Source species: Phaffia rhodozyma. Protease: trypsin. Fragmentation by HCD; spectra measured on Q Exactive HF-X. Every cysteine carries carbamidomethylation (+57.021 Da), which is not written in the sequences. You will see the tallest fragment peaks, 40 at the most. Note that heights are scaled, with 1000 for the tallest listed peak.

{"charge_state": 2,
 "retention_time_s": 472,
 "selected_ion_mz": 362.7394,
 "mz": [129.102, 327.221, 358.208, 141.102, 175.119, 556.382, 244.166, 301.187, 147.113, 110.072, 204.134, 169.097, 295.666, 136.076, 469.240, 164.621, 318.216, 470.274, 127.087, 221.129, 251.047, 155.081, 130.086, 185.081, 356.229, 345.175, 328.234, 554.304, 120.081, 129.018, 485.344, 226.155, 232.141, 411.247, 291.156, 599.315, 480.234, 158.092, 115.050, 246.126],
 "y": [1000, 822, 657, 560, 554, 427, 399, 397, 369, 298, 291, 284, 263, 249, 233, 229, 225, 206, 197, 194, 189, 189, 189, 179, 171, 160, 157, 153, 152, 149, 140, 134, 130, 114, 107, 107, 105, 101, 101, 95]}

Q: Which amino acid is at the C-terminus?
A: Residue: lysine (K).

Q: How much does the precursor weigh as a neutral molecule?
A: In daltons, 723.464, from (m/z − 1.00728) × 2.

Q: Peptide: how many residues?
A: The peptide has 7 residues.

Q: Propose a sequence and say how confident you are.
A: APAIKPK 99%

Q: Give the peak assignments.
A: y1-18 129.102, y1-17 130.086, a2 141.102, y1 147.113, b2 169.097, y2-18 226.155, y2 244.166, y6^2 327.221, y4 485.344, y5 556.382

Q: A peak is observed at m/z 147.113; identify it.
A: m/z 147.113 is due to y1, that is, the last residue (K), charge 1+.

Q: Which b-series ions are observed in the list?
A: b2.